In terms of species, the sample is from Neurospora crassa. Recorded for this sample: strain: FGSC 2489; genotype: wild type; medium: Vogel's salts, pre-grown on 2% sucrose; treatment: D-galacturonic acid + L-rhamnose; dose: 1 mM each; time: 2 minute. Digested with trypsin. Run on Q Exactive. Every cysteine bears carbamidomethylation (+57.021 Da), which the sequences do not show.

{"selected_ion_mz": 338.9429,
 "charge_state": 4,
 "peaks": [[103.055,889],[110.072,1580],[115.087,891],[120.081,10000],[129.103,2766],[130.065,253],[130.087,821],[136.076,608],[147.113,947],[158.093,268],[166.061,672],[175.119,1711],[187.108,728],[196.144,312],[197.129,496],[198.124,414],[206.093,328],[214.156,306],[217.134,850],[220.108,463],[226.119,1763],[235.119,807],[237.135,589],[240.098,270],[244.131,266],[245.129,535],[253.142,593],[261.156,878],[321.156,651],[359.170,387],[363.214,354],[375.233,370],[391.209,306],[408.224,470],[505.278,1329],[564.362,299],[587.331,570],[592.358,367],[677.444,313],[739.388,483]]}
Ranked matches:
1) FPQIKPHPFNK (99%)
Monoisotopic mass: 1351.7401 Da; Error: +1.8 ppm; Bonds covered: 6 of 10; Taxon: Neurospora crassa; Neutral mass: 1351.742 Da; Order taken from the database: F1-P2, Q3-K5, P6-H7
Ion assignments:
mz,ion
147.113,y1
261.156,y2
408.224,y3
505.278,y4
253.142,y4++
739.388,y6
245.129,b2
129.103,y1-H2O
130.087,y1-NH3
244.131,y2-NH3
217.134,a2
198.124,internal-PQ-CO
226.119,internal-PQ
235.119,internal-PH
359.170,internal-PFN
363.214,internal-KPH
110.072,imm(H)
120.081,imm(F)